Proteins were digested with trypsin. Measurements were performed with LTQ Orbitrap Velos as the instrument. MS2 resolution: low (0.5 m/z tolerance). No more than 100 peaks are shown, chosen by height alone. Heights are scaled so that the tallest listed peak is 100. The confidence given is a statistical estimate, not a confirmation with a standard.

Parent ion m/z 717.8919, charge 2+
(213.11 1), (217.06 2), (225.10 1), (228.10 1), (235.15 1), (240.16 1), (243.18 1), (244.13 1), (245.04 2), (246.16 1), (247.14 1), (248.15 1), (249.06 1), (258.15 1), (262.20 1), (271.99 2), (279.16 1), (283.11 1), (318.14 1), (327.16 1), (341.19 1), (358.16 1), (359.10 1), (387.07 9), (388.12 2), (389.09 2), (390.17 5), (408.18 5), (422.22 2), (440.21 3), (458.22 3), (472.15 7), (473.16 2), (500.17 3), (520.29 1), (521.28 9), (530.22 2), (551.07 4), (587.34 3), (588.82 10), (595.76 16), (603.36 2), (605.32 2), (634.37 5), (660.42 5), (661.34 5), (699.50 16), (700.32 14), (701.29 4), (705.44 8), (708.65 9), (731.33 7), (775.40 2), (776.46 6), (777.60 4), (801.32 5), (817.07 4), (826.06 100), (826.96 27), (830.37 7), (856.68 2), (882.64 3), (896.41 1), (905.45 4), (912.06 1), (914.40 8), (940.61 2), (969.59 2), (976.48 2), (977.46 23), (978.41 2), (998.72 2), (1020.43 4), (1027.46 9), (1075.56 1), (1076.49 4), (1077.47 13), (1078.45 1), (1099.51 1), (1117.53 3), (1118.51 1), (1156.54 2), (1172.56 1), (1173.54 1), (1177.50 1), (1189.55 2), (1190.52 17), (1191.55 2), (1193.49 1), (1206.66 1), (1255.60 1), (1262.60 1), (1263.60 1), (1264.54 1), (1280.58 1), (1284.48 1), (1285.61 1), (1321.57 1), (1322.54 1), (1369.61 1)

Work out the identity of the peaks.
- 408.18: y3 +EQK(+4.03)
- 521.28: y4 +L
- 634.37: y5 +L
- 705.44: y6 +A
- 776.46: y7 +A
- 905.45: y8 +E
- 1020.43: y9 +D
- 1077.47: y10 +G
- 1190.52: y11 +L
- 595.76: y11++
- 661.34: y12++ +M
- 245.04: b2 +IM
- 530.22: b5 +LGD
- 801.32: b8 +EAA
- 914.40: b9 +L
- 1027.46: b10 +L
- 1156.54: b11 +E
- 390.17: y3-H2O
- 387.07: a4
- 708.65: p-H2O++
- 777.60: y7 13C
- 1078.45: y10 13C
- 1191.55: y11 13C

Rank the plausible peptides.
{"IMLGDEAALLEQK(+4.03)": "very strong, 99%"}